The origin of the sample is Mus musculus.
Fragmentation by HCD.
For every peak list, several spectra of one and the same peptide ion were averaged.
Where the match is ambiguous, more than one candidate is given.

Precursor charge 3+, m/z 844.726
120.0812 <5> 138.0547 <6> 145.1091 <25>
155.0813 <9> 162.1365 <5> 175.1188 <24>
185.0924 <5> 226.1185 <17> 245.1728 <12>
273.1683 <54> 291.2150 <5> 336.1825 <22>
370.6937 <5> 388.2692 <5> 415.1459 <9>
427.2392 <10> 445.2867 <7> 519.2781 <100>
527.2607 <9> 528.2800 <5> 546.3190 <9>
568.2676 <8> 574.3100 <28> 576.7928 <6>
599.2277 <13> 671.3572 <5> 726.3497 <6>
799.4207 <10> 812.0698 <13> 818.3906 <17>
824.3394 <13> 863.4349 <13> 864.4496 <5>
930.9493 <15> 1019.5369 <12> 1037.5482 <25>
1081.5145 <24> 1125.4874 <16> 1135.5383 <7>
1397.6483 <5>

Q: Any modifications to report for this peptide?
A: Yes. Modification(s): an iTRAQ 4-plex tag on the N-terminus and phosphorylation on S16.

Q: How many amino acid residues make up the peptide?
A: The peptide has 21 residues.

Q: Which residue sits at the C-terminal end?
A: Arginine, symbol R.

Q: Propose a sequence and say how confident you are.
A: (itraq4)-QPGFPQPSPSDDPSLS(ph)PRQDR
Conf.: high, 95%

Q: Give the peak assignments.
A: y9-H3PO4++ at 519.2781, b1 at 273.1683, b4 at 574.3100, y9-H3PO4 at 1037.5482, intact tag at 145.1091, y1 at 175.1188, y20-H3PO4++ at 1081.5145, y5++ at 336.1825, y15-H3PO4++ at 818.3906, internal PQ at 226.1185, y17-H3PO4++ at 930.9493, p-H3PO4+++ at 812.0698, internal PSPSDD at 599.2277, a1 at 245.1728, b6 at 799.4207, b3 at 427.2392, internal PGFPQ at 527.2607, internal PG at 155.0813, a4 at 546.3190, internal PSDD at 415.1459, y9++ at 568.2676, y9 at 1135.5383, y13-H3PO4++ at 726.3497, y10-H3PO4++ at 576.7928, b12 at 1397.6483, Imm-F at 120.0812, internal PS at 185.0924, b5 at 671.3572, y6-H3PO4++ at 370.6937

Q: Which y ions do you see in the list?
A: y1, y5 and y9.

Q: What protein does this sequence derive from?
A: Protein phosphatase 1 regulatory subunit 14A (Ppp1r14a, Q91VC7), residues 121 to 141.

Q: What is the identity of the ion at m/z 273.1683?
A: m/z 273.1683 is b1: the first residue (Q), charge 1+.